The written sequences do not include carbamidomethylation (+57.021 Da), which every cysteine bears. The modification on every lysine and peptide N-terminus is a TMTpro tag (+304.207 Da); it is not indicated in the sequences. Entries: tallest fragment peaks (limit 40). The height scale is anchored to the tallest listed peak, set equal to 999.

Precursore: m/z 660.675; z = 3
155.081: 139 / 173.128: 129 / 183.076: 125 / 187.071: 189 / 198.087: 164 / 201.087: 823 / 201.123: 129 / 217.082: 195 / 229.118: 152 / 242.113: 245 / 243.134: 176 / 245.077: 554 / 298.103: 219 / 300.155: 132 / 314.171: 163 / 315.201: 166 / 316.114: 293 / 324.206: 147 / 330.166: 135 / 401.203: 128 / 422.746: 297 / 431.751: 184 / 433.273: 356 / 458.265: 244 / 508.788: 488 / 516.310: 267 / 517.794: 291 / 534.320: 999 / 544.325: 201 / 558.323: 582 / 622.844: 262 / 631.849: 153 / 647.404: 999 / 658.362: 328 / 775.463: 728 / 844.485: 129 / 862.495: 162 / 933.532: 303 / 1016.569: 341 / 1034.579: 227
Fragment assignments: 433.27 is b1, 534.32 is b2, 647.40 is b3, 775.46 is b4, 862.50 is b5, 933.53 is b6, 1034.58 is b7, 201.09 is y2-H2O, 316.11 is y3-H2O, 516.31 is b2-H2O, 844.49 is b5-H2O, 1016.57 is b7-H2O, 173.13 is TV-CO internal, 187.07 is AD internal, 201.12 is TV internal, 217.08 is DE-CO internal, 229.12 is VE internal, 243.13 is IE internal, 245.08 is DE internal, 300.16 is VEA internal, 314.17 is EAI internal, 330.17 is TVE internal, 401.20 is ATVE internal
Possible peptides:
#1 QTLQSATVEAIEADEA | 90%
Calculated mass: 1979.0020 Da; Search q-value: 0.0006; Stretches of unproven order: V8-A16

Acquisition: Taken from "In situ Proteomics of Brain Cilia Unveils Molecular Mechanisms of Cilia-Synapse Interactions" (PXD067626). Sample origin: Mus musculus. Sample details: extract: streptavidin-enriched biotinylated proteins; fraction: fraction 1. For digestion, trypsin was used. Precursors were fragmented using HCD.